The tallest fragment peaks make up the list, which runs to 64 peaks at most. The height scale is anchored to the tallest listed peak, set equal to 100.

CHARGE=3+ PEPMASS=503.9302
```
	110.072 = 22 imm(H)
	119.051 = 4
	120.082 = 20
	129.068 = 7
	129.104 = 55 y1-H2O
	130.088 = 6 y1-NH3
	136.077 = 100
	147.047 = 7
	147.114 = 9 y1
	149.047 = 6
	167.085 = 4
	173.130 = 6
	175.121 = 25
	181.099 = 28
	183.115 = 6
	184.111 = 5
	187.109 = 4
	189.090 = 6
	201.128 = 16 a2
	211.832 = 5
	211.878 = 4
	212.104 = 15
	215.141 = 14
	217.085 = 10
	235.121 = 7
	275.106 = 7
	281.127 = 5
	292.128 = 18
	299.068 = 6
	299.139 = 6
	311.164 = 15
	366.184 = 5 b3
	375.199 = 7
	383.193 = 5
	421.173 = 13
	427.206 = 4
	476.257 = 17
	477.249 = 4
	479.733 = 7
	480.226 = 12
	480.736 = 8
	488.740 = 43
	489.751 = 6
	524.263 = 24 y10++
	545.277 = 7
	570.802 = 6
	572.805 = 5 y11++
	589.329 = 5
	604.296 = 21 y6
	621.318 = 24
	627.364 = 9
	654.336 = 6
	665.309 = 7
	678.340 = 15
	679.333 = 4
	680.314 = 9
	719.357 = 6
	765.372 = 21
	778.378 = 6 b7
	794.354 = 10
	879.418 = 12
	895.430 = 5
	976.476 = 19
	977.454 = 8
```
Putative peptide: DIHPSDLKPESGSK
Probability correct: 0.75
Runners-up: other (0.25)
Observed mass: 1508.769 Da

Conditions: The sample was obtained from Homo sapiens. Sample conditions: strain: HK-2; material: cells. The protease here was trypsin. These are HCD spectra acquired on Q Exactive.